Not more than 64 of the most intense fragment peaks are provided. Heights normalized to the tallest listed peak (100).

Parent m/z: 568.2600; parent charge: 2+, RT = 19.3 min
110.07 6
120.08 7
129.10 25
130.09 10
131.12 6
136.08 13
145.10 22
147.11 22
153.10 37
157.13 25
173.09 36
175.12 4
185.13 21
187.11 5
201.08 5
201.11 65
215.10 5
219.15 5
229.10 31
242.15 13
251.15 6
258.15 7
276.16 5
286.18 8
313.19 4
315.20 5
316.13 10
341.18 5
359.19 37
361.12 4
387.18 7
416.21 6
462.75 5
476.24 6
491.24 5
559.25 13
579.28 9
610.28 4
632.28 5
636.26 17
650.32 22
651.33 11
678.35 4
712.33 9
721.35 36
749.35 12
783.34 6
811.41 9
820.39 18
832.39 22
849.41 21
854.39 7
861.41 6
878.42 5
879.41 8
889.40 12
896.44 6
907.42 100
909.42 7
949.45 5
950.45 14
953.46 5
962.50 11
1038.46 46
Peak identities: 147.11: y1; 276.16: y2; 476.24: y4; 636.26: y5; 749.35: y6; 820.39: y7; 907.42: y8; 1038.46: y9; 229.10: b2; 316.13: b3; 129.10: y1-H2O; 130.09: y1-NH3; 258.15: y2-H2O; 889.40: y8-H2O; 201.11: a2; 559.25: parent-H2O 2+; 157.13: AL-CO internal; 185.13: AL internal; 361.12: C(cam)AE internal
Sequence: PMSALC(cam)AEEK - 99%
PTMs: carbamidomethylation on C6; Molecular formula: C46H78N12O17S2; Error: +0.5 ppm; Cleavages seen: 8 of 9; Protein match: A-kinase anchor protein 13 (Akap13, E9Q394); Residues: 955-964; Protein's organism: Mus musculus; Residues whose order the peaks leave open: A7-E8

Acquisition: The sample under study is from Mus musculus. Nuclear/cytoplasmic protein kit extraction, sonication, acetone precipitation, trypsin digestion, DTT/IAA; nanoLC (EASY-nLC 1200, 25 cm C18, 90 min gradient) on Orbitrap Exploris 480 with FAIMS (-45/-65 V), DDA top-25 HCD. Experimental condition: material: primary myoblasts; genotype: floxed control (Tnf flox); time: 2 days differentiation; extract: cytoplasmic protein fraction. Protein digestion was performed with trypsin. Acquisition details: instrument Orbitrap Exploris 480, fragmentation HCD.